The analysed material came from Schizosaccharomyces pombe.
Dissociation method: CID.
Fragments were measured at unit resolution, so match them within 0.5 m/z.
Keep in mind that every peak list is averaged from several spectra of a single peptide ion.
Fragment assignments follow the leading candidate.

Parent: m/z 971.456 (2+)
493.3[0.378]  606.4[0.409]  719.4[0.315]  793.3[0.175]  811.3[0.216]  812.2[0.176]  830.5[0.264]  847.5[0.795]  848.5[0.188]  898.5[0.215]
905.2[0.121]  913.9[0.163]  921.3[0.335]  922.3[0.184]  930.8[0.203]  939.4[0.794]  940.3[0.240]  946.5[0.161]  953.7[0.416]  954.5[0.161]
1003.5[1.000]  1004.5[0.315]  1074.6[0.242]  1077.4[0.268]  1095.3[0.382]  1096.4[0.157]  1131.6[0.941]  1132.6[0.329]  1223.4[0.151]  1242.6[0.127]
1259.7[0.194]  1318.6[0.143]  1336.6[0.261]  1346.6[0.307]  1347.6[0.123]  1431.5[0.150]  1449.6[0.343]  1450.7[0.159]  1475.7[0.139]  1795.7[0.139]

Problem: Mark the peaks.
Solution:
mz,ion
493.3,y4
606.4,y5
719.4,y6
847.5,y7
946.5,y8
1003.5,y9
1074.6,y10
1131.6,y11
1259.7,y12
1346.6,y13
1475.7,y14
913.9,y17 2+
811.3,b7
939.4,b9
1095.3,b11
1223.4,b12
1336.6,b13
1449.6,b14
1795.7,b17
830.5,y7-NH3
1242.6,y12-NH3
793.3,b7-H2O
921.3,b9-H2O
1077.4,b11-H2O
1318.6,b13-H2O
848.5,y7 M+1
940.3,b9 M+1
1004.5,y9 M+1
1096.4,b11 M+1
1132.6,y11 M+1
1347.6,y13 M+1
1450.7,b14 M+1

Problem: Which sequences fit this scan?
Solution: DGFM[Oxidation]ESQGAGVQIIM[Oxidation]QAK
Chance of being right: 0.99
Other possibilities: -

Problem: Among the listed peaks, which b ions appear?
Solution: b7, b9, b11, b12, b13, b14 and b17.

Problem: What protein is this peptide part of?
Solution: Fatty acid synthase subunit alpha (fas2, Q10289), residues 1331 to 1348.

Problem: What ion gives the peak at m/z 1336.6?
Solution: Identity of m/z 1336.6: b13 - the first 13 residues (DGFMESQGAGVQI), charge 1+.